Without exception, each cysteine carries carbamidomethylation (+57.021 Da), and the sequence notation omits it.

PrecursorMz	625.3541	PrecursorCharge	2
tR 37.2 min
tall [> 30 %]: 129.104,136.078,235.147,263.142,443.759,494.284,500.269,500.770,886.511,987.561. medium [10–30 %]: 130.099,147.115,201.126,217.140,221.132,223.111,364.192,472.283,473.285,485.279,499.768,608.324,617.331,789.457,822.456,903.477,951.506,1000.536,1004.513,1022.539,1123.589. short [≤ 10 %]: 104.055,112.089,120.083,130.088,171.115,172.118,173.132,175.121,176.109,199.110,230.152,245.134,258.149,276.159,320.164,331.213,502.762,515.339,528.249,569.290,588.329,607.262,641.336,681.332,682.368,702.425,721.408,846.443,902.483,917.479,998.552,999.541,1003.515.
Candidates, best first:
1. YVTPSSQQLVK [99%]
Theoretical neutral mass: 1248.6714 Da; Precursor mass error: +17.8 ppm; Matched intensity: 54%; Bonds covered: 6 of 10; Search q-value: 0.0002; Neutral mass: 1248.694 Da
Fragment annotation: 129.104 -> y1-H2O | 130.088 -> y1-NH3 | 136.078 -> immonium Y | 147.115 -> y1 | 171.115 -> internal TP-CO | 173.132 -> internal VT-CO | 199.110 -> internal TP | 201.126 -> internal VT | 235.147 -> a2 | 245.134 -> b2-H2O | 263.142 -> b2 | 364.192 -> b3 | 443.759 -> y8++ | 485.279 -> y9-H2O++ | 494.284 -> y9++ | 528.249 -> internal PSSQQ | 641.336 -> internal PSSQQL | 702.425 -> y6 | 789.457 -> y7 | 886.511 -> y8 | 987.561 -> y9 | 1004.513 -> b9

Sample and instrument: Sample details: material: bacterial cells; medium: meat simulation medium; time: exponential growth phase. For digestion, trypsin was used. Instrument = Q Exactive HF-X; fragmentation = HCD.